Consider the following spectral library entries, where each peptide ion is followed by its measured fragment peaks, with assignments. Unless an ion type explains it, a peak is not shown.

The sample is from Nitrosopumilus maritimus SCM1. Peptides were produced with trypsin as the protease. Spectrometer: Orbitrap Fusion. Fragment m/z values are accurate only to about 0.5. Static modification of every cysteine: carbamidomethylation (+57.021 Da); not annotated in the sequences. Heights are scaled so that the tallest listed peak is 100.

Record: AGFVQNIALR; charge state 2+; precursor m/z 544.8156
120.11 60 imm(F)
129.05 2 b2
175.11 12 y1
276.17 39 b3
288.18 4 y2
347.24 14 a4
357.71 3 y6(2+)
359.26 24 y3
360.28 4 y3 isotope
375.25 6 b4
407.27 7 y7(2+)
472.30 11 y4
473.29 3 y4 isotope
569.35 3 y5-NH3
586.43 44 y5
587.45 8 y5 isotope
696.49 5 y6-H2O
697.46 12 y6-NH3
698.44 6 y6-NH3 isotope
714.52 100 y6
715.51 36 y6 isotope
813.55 42 y7
814.54 17 y7 isotope
960.62 3 y8
Confidence: 0.99